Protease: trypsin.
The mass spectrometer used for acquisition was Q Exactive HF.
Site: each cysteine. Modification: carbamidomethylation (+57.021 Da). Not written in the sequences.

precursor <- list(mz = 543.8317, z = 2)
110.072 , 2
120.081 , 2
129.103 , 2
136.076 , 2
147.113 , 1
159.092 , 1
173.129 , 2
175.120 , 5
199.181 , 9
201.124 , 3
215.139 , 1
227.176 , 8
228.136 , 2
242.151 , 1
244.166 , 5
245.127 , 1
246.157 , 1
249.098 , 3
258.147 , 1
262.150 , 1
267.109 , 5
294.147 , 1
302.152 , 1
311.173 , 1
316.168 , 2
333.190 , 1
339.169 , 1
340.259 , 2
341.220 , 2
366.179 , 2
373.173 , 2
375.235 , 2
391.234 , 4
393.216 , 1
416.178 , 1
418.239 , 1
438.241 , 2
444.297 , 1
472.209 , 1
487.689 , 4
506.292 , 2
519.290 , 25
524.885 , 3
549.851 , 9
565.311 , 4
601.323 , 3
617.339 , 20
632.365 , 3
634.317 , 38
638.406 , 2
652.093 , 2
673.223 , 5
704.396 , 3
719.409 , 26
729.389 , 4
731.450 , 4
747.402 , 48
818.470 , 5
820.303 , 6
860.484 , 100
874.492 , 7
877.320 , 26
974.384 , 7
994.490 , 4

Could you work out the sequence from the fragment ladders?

The precursor's neutral mass is 1085.649 Da, given m/z 543.8317 and charge 2+.

y series from the C-terminal end, starting value H2O + H+ (19.018):
y1 175.120: +156.102 = R
y2 262.150: +87.030 = S
y? 418.239: +156.089 = a gap that may be R, or G + V (this step gives no order)
y? 519.290: +101.051 = T
y? 634.317: +115.027 = D
y? 747.402: +113.085 = L/I
y? 860.484: +113.082 = L/I
Spacing between the final y ion and MH+: 226.17 = possibly L/I + L/I

b series, reading in from the N-terminus, initial value a proton (1.007):
b2 227.176: +226.169 = possibly L/I + L/I
b3 340.259: +113.083 = L/I

The steps fix [gap 226.169]LLDT[gap 156.089]SR, where a mass stands for residues that they leave open. Each L may be isoleucine.

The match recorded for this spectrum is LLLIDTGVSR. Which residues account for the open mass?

The gap of 226.169 is LL, calculated 226.168.
The gap of 156.089 is GV, calculated 156.090.
Peptide mass: 1085.644 Da (calculated).

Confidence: very high, 99%
Peak assignments:
- 175.120: y1
- 199.181: a2
- 227.176: b2
- 245.127: y2-NH3
- 258.147: int(TGV)
- 262.150: y2
- 340.259: b3
- 373.173: int(DTGV)
- 418.239: y4
- 519.290: y5
- 634.317: y6
- 729.389: y7-H2O
- 747.402: y7
- 860.484: y8